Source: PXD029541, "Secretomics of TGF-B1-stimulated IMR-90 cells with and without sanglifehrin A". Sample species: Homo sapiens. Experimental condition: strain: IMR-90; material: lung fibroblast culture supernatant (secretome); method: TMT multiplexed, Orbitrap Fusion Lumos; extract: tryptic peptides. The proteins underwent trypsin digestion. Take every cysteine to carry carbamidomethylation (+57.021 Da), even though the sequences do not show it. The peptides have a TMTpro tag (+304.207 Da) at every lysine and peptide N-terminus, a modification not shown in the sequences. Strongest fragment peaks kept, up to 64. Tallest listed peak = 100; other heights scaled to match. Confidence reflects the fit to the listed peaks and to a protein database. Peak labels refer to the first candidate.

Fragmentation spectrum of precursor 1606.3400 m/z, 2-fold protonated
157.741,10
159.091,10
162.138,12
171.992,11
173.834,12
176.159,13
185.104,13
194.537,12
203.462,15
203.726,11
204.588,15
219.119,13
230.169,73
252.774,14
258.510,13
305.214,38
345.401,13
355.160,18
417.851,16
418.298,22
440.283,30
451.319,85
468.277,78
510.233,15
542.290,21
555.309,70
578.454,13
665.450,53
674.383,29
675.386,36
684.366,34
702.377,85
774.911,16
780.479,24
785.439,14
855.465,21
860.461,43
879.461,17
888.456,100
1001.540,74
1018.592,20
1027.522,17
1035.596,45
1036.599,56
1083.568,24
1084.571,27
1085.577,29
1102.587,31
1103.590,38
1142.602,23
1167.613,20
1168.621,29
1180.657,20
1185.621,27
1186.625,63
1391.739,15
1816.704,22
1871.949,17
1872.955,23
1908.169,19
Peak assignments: 451.32: y1 +K | 665.45: y3 +TL | 780.48: y4 +D | 1035.60: y7 +PSA | 468.28: b1 +Y | 555.31: b2 +S | 702.38: b3 +F | 888.46: b4 +W | 1001.54: b5 +L | 1102.59: b6 +T | 684.37: b3-18 | 1084.57: b6-18 | 1185.62: b7-18 | 440.28: a1 | 674.38: a3 | 860.46: a4 | 355.16: internal-PEQ | 159.09: immonium W | 305.21: cleaved tag | 1036.60: y7 M+1 | 1085.58: b6-18 M+1 | 1103.59: b6 M+1
ID: YSFWLTTIPEQSFQGSPSADTLK
Posterior probability: 90%
Close rivals: nothing close
Molecular formula: C136[13C]14H225N29[15N]4O44
Matched intensity: 58%
Bond coverage: 10 of 22
Source protein: Collagen alpha-2(IV) chain (COL4A2, P08572)
Residues: 1672-1694
Neutral mass: 3210.665 Da
Order not fixed by the main ion series: T7-S16, P17-A19, T21-L22